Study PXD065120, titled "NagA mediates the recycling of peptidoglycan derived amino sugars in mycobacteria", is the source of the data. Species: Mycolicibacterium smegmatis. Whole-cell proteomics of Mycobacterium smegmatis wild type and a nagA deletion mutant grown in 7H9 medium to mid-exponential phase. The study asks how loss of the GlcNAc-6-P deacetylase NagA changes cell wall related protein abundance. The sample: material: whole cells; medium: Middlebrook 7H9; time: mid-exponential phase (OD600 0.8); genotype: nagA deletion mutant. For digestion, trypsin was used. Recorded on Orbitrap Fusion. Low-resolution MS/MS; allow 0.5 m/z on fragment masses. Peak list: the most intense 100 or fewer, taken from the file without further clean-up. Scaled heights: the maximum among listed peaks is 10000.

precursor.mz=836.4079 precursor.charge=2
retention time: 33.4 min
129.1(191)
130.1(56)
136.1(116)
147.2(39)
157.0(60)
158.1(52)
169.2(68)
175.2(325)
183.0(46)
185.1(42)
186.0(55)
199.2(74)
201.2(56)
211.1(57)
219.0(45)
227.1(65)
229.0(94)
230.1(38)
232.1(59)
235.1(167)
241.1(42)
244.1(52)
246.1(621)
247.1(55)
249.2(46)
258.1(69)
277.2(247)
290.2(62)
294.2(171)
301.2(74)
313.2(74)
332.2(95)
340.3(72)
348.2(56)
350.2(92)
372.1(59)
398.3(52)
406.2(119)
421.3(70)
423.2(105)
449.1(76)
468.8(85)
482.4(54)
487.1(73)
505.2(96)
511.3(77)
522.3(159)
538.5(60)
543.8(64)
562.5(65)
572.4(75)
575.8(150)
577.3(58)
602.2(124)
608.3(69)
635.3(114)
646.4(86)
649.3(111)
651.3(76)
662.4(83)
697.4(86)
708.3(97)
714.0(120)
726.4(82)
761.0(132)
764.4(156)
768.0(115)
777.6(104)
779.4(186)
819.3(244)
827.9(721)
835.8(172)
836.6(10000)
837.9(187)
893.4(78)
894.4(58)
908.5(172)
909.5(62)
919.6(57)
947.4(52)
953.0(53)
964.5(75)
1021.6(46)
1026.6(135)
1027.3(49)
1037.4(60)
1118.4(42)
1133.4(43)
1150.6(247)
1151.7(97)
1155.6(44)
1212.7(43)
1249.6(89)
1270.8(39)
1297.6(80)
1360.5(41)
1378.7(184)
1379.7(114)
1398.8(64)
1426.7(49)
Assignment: HREVLEEAGEFEAR - confident, 99%
Modified residues: none
Formula: C71H110N22O25
Theoretical neutral mass: 1670.8012 Da
Precursor mass error: -0.0 ppm
Share of listed intensity explained: 19%
Backbone bonds with an ion: 12 of 13
Protein: LAO/AO transport system ATPase (MSMEI_3079, I7FLE2)
Residues: 255-268
Organism: Mycolicibacterium smegmatis
Residues whose order the peaks leave open: E10-F11
Ions assigned:
mz,ion
175.2,y1
246.1,y2
651.3,y5
708.3,y6
779.4,y7
908.5,y8
1037.4,y9
1150.6,y10
1249.6,y11
1378.7,y12
768.0,y13²⁺
294.2,b2
423.2,b3
635.3,b5
764.4,b6
893.4,b7
964.5,b8
1021.6,b9
1297.6,b11
1426.7,b12
714.0,b12²⁺
157.0,y1-H2O
277.2,b2-NH3
406.2,b3-NH3
947.4,b8-NH3
909.5,y8 M+1
1151.7,y10 M+1
1379.7,y12 M+1